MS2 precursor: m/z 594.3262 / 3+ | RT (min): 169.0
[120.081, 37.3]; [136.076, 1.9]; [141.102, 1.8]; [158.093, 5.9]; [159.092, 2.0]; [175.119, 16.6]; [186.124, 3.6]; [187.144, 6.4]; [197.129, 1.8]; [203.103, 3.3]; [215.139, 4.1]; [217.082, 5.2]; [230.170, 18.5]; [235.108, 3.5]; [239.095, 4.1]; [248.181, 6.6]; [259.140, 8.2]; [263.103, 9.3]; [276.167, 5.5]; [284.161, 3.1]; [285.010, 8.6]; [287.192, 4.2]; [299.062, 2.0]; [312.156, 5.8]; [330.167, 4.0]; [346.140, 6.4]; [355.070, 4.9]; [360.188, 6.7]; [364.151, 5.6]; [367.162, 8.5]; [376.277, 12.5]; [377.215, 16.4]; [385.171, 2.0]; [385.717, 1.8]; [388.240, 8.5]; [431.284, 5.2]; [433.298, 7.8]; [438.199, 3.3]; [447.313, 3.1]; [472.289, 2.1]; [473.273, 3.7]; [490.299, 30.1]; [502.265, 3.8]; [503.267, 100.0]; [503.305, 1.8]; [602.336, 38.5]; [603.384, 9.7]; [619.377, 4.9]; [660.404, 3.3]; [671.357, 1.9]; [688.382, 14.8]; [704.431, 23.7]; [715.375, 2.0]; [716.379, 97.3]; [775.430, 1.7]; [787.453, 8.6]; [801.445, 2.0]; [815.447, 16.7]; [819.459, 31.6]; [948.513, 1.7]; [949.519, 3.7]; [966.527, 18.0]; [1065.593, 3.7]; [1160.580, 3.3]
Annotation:
120.081 immonium F
158.093 y1-NH3
175.119 y1
187.144 internal TI-CO
197.129 internal TI-H2O
203.103 internal TT
215.139 internal TI
217.082 internal TD
230.170 tag ion
235.108 internal FN(deam)-CO
259.140 y2-NH3
263.103 internal FN(deam)
276.167 y2
287.192 b1
312.156 internal N(deam)TI-H2O
330.167 internal N(deam)TI
346.140 internal FN(deam)T-H2O
360.188 y3-NH3
364.151 internal FN(deam)T
377.215 y3
388.240 b2
472.289 y4-H2O
473.273 y4-NH3
490.299 y4
503.267 b3
602.336 b4
603.384 y5
688.382 a5
704.431 y6
716.379 b5
787.453 a6
801.445 y7-H2O
815.447 b6
819.459 y7
948.513 y8-H2O
966.527 y8
1065.593 y9
1160.580 b9-H2O
Proposed peptide: (tmt)-GTDVNVFN(deam)TILTTR
Estimated confidence: near certain
Modifications: a TMT 6/10/11-plex tag on the N-terminus and deamidation on N8
Elemental formula: C75[13C]4H130N19[15N]O26
Mass error: -0.1 ppm
Matched intensity: 85%
Cleavages seen: 13 of 13
From protein: Annexin A1 (ANXA1, P04083)
Position in protein: 215-228
Protein's organism: Homo sapiens
Order taken from the database: none

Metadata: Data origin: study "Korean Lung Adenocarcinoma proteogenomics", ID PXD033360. The sample derives from Homo sapiens. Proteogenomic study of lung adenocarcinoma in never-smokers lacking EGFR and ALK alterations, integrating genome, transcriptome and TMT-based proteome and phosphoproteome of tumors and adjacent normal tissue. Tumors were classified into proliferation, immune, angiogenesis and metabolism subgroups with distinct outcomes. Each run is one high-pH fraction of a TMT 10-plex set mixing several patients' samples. Sample conditions: material: lung tissue; clinical group: never-smoker lung adenocarcinoma without EGFR or ALK alteration; extract: tryptic peptides, high-pH reversed-phase fraction, global proteome; fraction: 24. Digestion was done with trypsin. Precursors were fragmented using HCD; instrument: Q Exactive.